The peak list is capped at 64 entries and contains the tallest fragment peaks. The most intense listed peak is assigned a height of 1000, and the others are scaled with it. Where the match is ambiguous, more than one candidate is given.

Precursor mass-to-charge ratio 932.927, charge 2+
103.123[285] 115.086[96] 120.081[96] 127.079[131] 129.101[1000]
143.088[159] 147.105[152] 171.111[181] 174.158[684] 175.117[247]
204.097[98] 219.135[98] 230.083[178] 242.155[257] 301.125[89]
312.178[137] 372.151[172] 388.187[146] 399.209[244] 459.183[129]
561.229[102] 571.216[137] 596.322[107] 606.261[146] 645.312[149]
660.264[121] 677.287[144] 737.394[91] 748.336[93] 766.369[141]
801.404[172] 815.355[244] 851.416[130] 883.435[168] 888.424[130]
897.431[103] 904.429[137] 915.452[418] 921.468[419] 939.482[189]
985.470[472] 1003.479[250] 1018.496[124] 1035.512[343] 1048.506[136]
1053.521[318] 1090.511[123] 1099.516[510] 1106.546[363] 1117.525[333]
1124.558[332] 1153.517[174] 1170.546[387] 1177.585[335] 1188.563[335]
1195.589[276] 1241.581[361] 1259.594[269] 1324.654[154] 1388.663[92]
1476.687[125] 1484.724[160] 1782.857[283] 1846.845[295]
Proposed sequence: AANDSFAANW[Oxidation]GVM[Oxidation]VSHR
P(correct): 90%
Not ruled out: none close
Calculated monoisotopic mass: 1863.8322 Da | Matched intensity: 40% | Backbone bonds with an ion: 11 of 16 | Measured neutral mass: 1863.839 Da | Order taken from the database: A1-D4, G11-V12, M13-V14
Fragment ions:
  115.086 a2
  120.081 Imm-F
  175.117 y1
  312.178 y2
  372.151 b4
  399.209 y3
  459.183 b5
  645.312 y5
  660.264 b7-NH3
  677.287 b7
  801.404 y7
  939.482 y8-CH4SO
  985.470 y8-H2O
  1003.479 y8
  1053.521 y9-CH4SO
  1099.516 y9-H2O
  1117.525 y9
  1124.558 y10-CH4SO
  1170.546 y10-H2O
  1188.563 y10
  1195.589 y11-CH4SO
  1241.581 y11-H2O
  1259.594 y11
  1388.663 y12-H2O

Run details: The protease used was trypsin.